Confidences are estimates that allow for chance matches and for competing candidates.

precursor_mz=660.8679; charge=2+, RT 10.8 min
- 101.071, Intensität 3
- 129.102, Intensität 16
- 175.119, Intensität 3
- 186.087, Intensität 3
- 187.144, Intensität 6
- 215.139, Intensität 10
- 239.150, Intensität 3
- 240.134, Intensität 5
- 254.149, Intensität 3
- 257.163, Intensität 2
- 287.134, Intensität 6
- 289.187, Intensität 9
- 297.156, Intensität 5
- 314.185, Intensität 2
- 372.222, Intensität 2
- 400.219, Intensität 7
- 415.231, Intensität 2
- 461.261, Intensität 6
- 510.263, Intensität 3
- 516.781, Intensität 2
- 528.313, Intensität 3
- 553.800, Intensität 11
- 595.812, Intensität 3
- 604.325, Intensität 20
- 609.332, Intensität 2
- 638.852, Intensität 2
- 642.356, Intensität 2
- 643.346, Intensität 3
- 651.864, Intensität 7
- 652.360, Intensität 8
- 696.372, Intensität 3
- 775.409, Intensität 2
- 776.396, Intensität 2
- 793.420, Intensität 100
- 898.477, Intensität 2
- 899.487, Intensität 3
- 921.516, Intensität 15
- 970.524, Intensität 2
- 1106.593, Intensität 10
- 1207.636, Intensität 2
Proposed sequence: ITGQKPSVTYAR
Certainty: 99%
PTMs: none
Intensity explained: 83%
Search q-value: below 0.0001
Protein's organism: Akkermansia muciniphila
Order taken from the database: G3-Q4, T9-A11
Fragment annotation: {"y7+": 793.420, "y11++": 604.325, "y8+": 921.516, "y10++": 553.800, "y10+": 1106.593, "b2+": 215.139, "precursor-NH3++": 652.360, "b4+": 400.219, "precursor-H2O++": 651.864, "int. TGQ": 287.134, "y8++": 461.261, "a2+": 187.144, "y4+": 510.263, "y6+": 696.372, "y1+": 175.119, "int. GQ": 186.087, "b3-H2O+": 254.149, "b5+": 528.313, "imm. Q": 101.071, "y11-NH3++": 595.812, "a4+": 372.222, "y5+": 609.332, "int. GQK": 314.185, "y9-NH3++": 516.781, "y11+": 1207.636, "int. TGQK": 415.231, "y7-NH3+": 776.396, "y7-H2O+": 775.409, "int. QK": 257.163}

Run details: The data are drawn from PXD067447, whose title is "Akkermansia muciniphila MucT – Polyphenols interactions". The biological source of the sample is Akkermansia muciniphila ATCC BAA-835. Recorded for this sample: strain: MucT (ATCC BAA-835); material: cells; medium: basal medium; treatment: vehicle control; time: 21 h. The enzyme used for digestion was trypsin. The spectra come from Orbitrap Exploris 480, and fragmentation was by HCD.